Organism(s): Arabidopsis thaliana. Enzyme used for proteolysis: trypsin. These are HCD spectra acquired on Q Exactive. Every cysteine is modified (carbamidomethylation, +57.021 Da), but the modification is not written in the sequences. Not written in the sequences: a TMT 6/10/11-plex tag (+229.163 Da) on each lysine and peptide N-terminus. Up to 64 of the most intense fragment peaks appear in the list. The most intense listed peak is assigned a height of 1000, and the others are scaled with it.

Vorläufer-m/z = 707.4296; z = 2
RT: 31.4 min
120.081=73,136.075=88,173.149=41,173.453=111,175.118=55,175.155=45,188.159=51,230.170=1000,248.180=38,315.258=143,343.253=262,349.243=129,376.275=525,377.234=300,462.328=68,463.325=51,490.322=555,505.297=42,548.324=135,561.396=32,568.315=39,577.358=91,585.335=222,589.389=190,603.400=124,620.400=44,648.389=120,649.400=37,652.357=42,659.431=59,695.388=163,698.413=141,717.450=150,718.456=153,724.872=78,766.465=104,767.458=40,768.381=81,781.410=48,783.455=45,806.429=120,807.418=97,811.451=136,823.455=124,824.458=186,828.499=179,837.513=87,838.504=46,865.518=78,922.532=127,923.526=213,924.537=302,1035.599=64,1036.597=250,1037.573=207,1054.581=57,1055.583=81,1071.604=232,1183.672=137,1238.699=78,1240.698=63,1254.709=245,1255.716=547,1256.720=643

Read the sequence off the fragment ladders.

The precursor sits at m/z 707.4296 with charge 2+, so the neutral mass is 1412.845 Da.

y series, read from the C-terminus, beginning at water plus a proton (19.018):
y1 376.275: +357.257 = K(+229.16)
y3 603.400: +227.125 = maybe A + R, or L/I + N, or Q + V; order not shown
y4 766.465: +163.065 = Y
y5 837.513: +71.048 = A
y7 1071.604: +234.091 = maybe A + Y, or F + S; order not shown
Spacing between the final y ion and MH+: 342.25 = L/I with the terminal +229.16

Stepping through the b ions from the N-terminus, beginning from a proton (1.007):
b1 343.253: +342.246 = L/I with the terminal +229.16
b2 490.322: +147.069 = F
b3 577.358: +87.036 = S
b4 648.389: +71.031 = A
b5 811.451: +163.062 = Y
b6 924.537: +113.086 = L/I
Subtract the last b ion from the whole peptide (MH+, less water): 471.30 = maybe K(+229.16) + N; order not shown

b 924.537 plus y 376.275 differs from the neutral mass plus two protons by 114.05 = N

The assignment is LFSAYLNK, and calculation gives its mass as 1412.843 Da. Telling L from I takes more than these masses.

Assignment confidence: 99%
Peak identities: y1 (376.275), y3 (603.400), y4 (766.465), y5 (837.513), y7 (1071.604), b1 (343.253), b2 (490.322), b3 (577.358), b4 (648.389), b5 (811.451), b6 (924.537), y7-NH3 (1054.581), a1 (315.258), a2 (462.328), a4 (620.400), a5 (783.455), parent-H2O++ (698.413), Imm-F (120.081), Imm-Y (136.075), cleaved tag (230.170)